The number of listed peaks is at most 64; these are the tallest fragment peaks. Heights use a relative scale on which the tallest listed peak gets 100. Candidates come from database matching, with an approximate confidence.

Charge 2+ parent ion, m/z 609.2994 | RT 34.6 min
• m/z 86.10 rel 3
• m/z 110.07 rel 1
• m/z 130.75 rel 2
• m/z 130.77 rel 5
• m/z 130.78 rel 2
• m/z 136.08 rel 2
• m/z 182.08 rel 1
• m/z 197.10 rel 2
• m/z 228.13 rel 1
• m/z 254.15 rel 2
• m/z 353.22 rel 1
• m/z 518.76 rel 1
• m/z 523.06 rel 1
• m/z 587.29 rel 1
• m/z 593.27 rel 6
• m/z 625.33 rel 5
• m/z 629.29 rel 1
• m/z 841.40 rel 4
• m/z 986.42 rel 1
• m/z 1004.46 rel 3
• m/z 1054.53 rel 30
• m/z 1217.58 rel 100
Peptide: GRYTDVSTRY
Posterior probability: 0.90
Modifications: none
Molecular formula: C52H80N16O18
Calculated mass: 1216.5836 Da
Mass error: +0.5 ppm
Intensity explained: 71%
Bond coverage: 4 of 9
From protein: Thioredoxin-related transmembrane protein 2 (TMX2, Q9Y320)
Residues: 197-206
Species: Homo sapiens
Neutral mass: 1216.584 Da
Order not fixed by the main ion series: G1-R2, T4-D5, V6-R9
Matched peaks:
• m/z 86.10 rel 3 assignment n/a
• m/z 110.07 rel 1 assignment n/a
• m/z 130.75 rel 2 assignment n/a
• m/z 130.77 rel 5 assignment n/a
• m/z 130.78 rel 2 assignment n/a
• m/z 136.08 rel 2 assignment imm Y
• m/z 182.08 rel 1 assignment y1
• m/z 197.10 rel 2 assignment b2-NH3
• m/z 228.13 rel 1 assignment n/a
• m/z 254.15 rel 2 assignment n/a
• m/z 353.22 rel 1 assignment n/a
• m/z 518.76 rel 1 assignment b9++
• m/z 523.06 rel 1 assignment n/a
• m/z 587.29 rel 1 assignment n/a
• m/z 593.27 rel 6 assignment b5
• m/z 625.33 rel 5 assignment y5
• m/z 629.29 rel 1 assignment n/a
• m/z 841.40 rel 4 assignment y7
• m/z 986.42 rel 1 assignment n/a
• m/z 1004.46 rel 3 assignment y8
• m/z 1054.53 rel 30 assignment n/a
• m/z 1217.58 rel 100 assignment precursor

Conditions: Organism(s): Homo sapiens. Recorded for this sample: material: ovarian tumor tissue; clinical group: high-grade serous ovarian carcinoma; extract: MHC class I immunoprecipitated peptides (W6/32). Digestion enzyme: none used. The experiment used Q Exactive HF as its mass spectrometer.